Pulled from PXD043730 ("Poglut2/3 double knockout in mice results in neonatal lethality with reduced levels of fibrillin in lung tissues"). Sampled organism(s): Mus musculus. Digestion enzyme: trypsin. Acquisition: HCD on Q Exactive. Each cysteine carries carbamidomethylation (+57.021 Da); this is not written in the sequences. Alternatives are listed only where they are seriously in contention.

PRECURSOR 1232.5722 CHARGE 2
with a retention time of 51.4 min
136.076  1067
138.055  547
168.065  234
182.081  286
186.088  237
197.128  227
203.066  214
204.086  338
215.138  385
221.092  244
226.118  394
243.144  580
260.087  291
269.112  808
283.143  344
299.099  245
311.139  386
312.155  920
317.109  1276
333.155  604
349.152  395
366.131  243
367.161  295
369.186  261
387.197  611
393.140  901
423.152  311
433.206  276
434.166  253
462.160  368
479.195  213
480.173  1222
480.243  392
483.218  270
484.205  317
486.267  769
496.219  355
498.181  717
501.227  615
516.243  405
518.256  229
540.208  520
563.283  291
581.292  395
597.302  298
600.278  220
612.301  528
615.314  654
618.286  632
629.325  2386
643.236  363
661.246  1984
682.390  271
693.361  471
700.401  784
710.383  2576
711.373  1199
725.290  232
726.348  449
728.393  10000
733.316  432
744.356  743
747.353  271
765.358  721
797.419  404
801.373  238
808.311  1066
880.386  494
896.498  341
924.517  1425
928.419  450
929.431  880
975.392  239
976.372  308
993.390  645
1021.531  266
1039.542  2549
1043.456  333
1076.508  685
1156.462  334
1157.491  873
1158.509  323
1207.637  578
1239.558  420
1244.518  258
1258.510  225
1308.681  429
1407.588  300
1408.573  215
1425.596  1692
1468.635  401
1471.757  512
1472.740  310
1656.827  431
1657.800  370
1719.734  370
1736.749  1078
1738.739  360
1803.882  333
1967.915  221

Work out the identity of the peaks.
{"b7": 728.393, "b7-H2O": 710.383, "b10": 1039.542, "b6": 629.325, "y6": 661.246, "y13": 1425.596, "b9": 924.517, "internal GGDS": 317.109, "y5-H2O": 480.173, "b7-NH3": 711.373, "y16": 1736.749, "immonium Y": 136.076, "y7": 808.311, "internal PVD": 312.155, "internal YGGD": 393.140, "y2": 269.112, "a7": 700.401, "y5": 498.181, "y9": 993.390, "internal PATYGQ": 618.286, "b5": 501.227, "internal GSNK": 387.197, "internal GQF": 333.155, "internal NK": 243.144, "b12": 1207.637, "b6-NH3": 612.301, "b14": 1471.757, "b16": 1656.827, "b13": 1308.681, "internal YGQ": 349.152, "internal PVDPAT": 581.292, "internal PVDPA": 480.243, "internal FY": 311.139, "a2": 215.138, "y16-NH3": 1719.734, "y6-H2O": 643.236, "internal YGQF": 496.219, "internal FY-CO": 283.143, "y10": 1156.462, "b17": 1803.882, "b5-NH3": 484.205, "y4-H2O": 423.152, "y9-NH3": 976.372, "y13-H2O": 1407.588, "internal GDS": 260.087, "y1": 182.081, "internal PATY": 433.206, "b5-H2O": 483.218, "b10-H2O": 1021.531, "internal YG": 221.092, "y3-H2O": 366.131, "y9-H2O": 975.392, "internal GQ": 186.088, "internal VP": 197.128, "y13-NH3": 1408.573, "internal DS": 203.066}

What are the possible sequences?
IEGSNKVPVDPATYGQFYGGDSY [99%]